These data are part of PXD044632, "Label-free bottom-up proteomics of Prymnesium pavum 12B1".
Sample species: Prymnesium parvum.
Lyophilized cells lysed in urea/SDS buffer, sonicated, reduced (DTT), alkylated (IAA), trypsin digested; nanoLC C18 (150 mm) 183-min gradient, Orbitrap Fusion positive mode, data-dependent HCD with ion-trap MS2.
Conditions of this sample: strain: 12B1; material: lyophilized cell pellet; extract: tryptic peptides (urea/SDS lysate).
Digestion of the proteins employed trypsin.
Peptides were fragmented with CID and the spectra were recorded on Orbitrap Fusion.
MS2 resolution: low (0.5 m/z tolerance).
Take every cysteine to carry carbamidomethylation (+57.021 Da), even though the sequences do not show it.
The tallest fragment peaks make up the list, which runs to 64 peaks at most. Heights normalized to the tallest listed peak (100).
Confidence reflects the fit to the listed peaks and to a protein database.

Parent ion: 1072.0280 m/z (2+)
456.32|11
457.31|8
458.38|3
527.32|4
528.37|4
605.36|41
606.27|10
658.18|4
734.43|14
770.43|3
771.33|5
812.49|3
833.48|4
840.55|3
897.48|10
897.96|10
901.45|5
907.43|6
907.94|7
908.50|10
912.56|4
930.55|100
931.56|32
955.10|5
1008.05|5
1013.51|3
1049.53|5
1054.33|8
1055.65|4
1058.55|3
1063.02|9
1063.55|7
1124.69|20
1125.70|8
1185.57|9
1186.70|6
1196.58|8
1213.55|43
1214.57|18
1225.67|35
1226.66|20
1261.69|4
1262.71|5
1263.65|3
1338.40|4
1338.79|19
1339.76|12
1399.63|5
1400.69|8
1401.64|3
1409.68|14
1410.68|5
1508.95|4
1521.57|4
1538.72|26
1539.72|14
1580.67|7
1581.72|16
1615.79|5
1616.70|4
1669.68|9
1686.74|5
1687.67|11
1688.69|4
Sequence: SFDNGNGIITGHPVEPLYGR
How sure: high
Chemical formula: C95H143N27O30
Share of listed intensity explained: 71%
Bonds covered: 11 of 19
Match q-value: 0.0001
From protein: Assimilatory sulfite reductase (ferredoxin) (AB1Y20_008650, A0AB34IV53)
Species: Prymnesium parvum
Neutral mass: 2142.041 Da
Residues the ladder does not order: S1-F2, G5-N6, G7-I8, G11-H12, P16-R20
Labelled peaks: 930.55 y(8); 1213.55 b(12); 605.36 y(5); 1225.67 y(11); 931.56 y(8) 13C; 1538.72 b(15); 1226.66 y(11) 13C; 1124.69 y(10); 1338.79 y(12); 1214.57 b(12) 13C; 1539.72 b(15) 13C; 734.43 y(6); 1409.68 b(14); 1339.76 y(12) 13C; 606.27 y(5) 13C; 897.48 y(17)++; 1063.02 precursor-H2O++; 1185.57 a(12); 1125.70 y(10) 13C; 1196.58 b(12)-NH3; 955.10 y(18)++; 1410.68 b(14) 13C; 901.45 b(9)-NH3; 1049.53 y(9)-H2O; 1508.95 y(14); 912.56 y(8)-H2O; 833.48 y(7); 1058.55 b(11)-H2O; 840.55 y(16)++